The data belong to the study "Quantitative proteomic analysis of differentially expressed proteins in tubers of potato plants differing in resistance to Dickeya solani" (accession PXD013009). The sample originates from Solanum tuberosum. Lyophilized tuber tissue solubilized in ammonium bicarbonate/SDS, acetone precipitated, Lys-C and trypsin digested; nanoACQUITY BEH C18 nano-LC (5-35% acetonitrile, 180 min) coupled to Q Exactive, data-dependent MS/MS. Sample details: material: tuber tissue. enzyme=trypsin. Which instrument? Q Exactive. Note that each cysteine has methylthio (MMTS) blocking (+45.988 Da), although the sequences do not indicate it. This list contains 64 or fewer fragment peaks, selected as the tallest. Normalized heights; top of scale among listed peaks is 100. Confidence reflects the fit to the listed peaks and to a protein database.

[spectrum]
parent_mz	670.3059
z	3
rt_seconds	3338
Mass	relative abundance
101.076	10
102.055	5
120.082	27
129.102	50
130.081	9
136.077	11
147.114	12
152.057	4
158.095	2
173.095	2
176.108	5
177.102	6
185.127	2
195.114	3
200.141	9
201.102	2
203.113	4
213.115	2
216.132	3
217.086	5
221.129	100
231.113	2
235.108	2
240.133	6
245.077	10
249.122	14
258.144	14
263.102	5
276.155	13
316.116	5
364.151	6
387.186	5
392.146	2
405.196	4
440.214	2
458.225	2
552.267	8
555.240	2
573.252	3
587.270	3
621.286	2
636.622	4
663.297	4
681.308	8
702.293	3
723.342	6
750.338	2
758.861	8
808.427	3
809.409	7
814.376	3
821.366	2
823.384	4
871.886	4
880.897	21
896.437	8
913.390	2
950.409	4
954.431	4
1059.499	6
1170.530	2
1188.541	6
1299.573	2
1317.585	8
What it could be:
#1 TFDEAKEEYSKEFEEK (very strong)
Modifications: none
Monoisotopic mass: 2007.8949 Da
Intensity explained: 83%
Bond coverage: 15 of 15
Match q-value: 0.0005
Fragment ions: immonium E at 102.055, immonium F at 120.082, y1-H2O at 129.102, immonium Y at 136.077, y1 at 147.114, internal AK at 200.141, internal SK at 216.132, a2 at 221.129, b2-H2O at 231.113, internal FD-CO at 235.108, internal DE at 245.077, b2 at 249.122, y2-H2O at 258.144, internal FD at 263.102, y2 at 276.155, internal DEA at 316.116, b3 at 364.151, y3-H2O at 387.186, internal FDE at 392.146, y3 at 405.196, internal EAKE at 458.225, y4 at 552.267, y15(3+) at 636.622, y5-H2O at 663.297, y5 at 681.308, y11(2+) at 723.342, y12(2+) at 758.861, y6 at 809.409, y13-H2O(2+) at 814.376, b7 at 821.366, y13(2+) at 823.384, y14-H2O(2+) at 871.886, y14(2+) at 880.897, y7 at 896.437, b8 at 950.409, y15(2+) at 954.431, y8 at 1059.499, y9-H2O at 1170.530, y9 at 1188.541, y10-H2O at 1299.573, y10 at 1317.585